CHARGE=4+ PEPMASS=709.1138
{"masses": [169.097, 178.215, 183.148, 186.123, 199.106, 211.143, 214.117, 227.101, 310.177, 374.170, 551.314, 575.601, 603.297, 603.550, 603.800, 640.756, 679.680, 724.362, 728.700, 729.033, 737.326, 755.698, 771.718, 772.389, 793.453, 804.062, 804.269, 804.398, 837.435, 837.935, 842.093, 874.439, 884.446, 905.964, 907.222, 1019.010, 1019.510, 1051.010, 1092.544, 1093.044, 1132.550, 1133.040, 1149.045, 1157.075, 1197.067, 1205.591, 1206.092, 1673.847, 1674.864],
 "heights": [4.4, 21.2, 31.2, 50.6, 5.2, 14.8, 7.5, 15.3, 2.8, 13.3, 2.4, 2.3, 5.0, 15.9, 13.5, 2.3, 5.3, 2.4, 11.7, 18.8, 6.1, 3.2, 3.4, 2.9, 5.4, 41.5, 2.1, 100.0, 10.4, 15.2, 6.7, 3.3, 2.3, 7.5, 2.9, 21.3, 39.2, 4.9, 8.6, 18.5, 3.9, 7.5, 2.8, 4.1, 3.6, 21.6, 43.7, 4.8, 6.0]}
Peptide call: NVPLPEFPEHPFQEEHLK[+114.0429]QLYK
Probability correct: 0.99
Mods: a diglycine remnant of ubiquitin on K18
Elemental formula: C132H193N33O37
Error: +0.9 ppm
Explained intensity: 85%
Bond coverage: 11 of 21
Residues whose order the peaks leave open: N1-V2, P3-L4, P8-E9, P11-L17, Y21-K22
Peak identities:
310.177 y2+
551.314 y4+
793.453 y5+
1673.847 y12+
837.435 y12++
905.964 y13++
1019.010 y15++
679.680 y15+++
1092.544 y16++
728.700 y16+++
1157.075 y17++
771.718 y17+++
1205.591 y18++
804.062 y18+++
214.117 b2+
1206.092 b19++
804.398 b19+++
842.093 b20+++
1133.040 b18-H2O++
1197.067 b19-H2O++
186.123 a2+
183.148 int(PL-CO)
199.106 int(PE-CO)
211.143 int(PL)
227.101 int(PE)
374.170 int(PEF)
737.326 int(PEFPEH)
729.033 y16+++ iso1
837.935 y12++ iso1
1019.510 y15++ iso1
1093.044 y16++ iso1
1674.864 y12+ iso1

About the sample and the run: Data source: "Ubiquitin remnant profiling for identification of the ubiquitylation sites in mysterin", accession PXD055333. organism=Homo sapiens. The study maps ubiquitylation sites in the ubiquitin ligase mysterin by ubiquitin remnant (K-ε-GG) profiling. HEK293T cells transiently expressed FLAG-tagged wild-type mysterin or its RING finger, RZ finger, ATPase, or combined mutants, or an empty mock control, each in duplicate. Conditions of this sample: strain: HEK293T; material: cells; genotype: mysterin RING finger mutant (H4014N) overexpression; extract: K-ε-GG ubiquitin remnant peptide enrichment. The digestion used trypsin. Acquired on Orbitrap Fusion Lumos with HCD.